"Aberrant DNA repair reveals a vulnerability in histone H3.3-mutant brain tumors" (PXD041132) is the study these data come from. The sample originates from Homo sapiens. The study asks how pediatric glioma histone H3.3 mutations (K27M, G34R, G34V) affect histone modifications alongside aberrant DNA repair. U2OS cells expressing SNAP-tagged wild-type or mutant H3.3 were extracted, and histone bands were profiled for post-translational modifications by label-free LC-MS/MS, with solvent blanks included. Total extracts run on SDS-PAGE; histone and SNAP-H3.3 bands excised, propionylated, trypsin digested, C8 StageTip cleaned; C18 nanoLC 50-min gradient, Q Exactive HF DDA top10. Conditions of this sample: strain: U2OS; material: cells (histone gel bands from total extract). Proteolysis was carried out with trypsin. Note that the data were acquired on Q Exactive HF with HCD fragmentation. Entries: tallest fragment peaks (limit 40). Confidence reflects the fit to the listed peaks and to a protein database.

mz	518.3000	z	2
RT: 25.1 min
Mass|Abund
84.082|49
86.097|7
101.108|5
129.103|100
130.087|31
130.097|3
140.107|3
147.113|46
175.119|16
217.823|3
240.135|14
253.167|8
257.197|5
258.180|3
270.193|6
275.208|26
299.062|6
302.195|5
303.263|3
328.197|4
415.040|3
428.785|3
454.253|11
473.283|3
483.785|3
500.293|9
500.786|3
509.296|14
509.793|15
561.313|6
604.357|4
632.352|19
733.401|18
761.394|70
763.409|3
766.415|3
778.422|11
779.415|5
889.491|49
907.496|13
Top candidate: LRQYAEKK (99%)
Chemical formula: C46H78N14O13; Explained intensity: 80%; Cleavages seen: 5 of 7; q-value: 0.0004; Protein: Elongation factor 1-delta (EEF1D, P29692); Species: Homo sapiens; Residues the ladder does not order: L1-R2, Q3-Y4
What each peak is:
84.082 imm(K-NH3)
86.097 imm(L/I)
101.108 imm(K)
129.103 y1-H2O
130.087 y1-NH3
147.113 y1
253.167 b2-NH3
257.197 y2-H2O
258.180 y2-NH3
270.193 b2
275.208 y2
509.296 p-H2O²⁺
509.793 p-NH3²⁺
561.313 b4
604.357 a5
632.352 b5
733.401 a6
761.394 b6
766.415 y6
889.491 b7